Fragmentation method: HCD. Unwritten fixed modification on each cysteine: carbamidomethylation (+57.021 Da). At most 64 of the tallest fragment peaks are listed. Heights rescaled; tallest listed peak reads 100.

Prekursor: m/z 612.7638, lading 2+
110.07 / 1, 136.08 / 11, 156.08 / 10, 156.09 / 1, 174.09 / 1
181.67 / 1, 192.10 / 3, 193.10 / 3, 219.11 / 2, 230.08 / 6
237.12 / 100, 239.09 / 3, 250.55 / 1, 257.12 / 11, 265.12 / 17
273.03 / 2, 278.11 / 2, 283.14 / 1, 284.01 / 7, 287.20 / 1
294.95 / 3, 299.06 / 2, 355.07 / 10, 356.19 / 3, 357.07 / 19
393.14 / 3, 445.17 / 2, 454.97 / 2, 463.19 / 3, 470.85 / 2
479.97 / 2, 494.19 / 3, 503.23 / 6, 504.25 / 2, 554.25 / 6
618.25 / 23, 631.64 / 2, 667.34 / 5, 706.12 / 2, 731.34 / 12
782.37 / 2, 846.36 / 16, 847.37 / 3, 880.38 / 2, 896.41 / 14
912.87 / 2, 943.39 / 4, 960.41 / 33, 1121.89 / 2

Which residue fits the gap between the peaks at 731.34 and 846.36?
The two peaks differ by 115.02; this matches aspartate (D), residue mass 115.03.

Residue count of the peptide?
10 residues.

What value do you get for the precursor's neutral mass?
It is 1223.513 Da, since (m/z − 1.00728) × 2 gives that value.

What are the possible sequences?
TYNDIDM(ox)VTH
Estimated confidence: 99%
Alternatives: none

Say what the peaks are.
156.08 → y1
257.12 → y2
356.19 → y3
503.23 → y4
618.25 → y5
731.34 → y6
846.36 → y7
960.41 → y8
265.12 → b2
494.19 → b4
554.25 → y5-CH4SO
667.34 → y6-CH4SO
782.37 → y7-CH4SO
896.41 → y8-CH4SO
237.12 → a2
230.08 → int ND
278.11 → int YN
393.14 → int YND
463.19 → int DM(ox)VT
110.07 → Imm-H
136.08 → Imm-Y

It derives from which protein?
Trafficking kinesin-binding protein 2 (TRAK2, O60296), residues 108 to 117.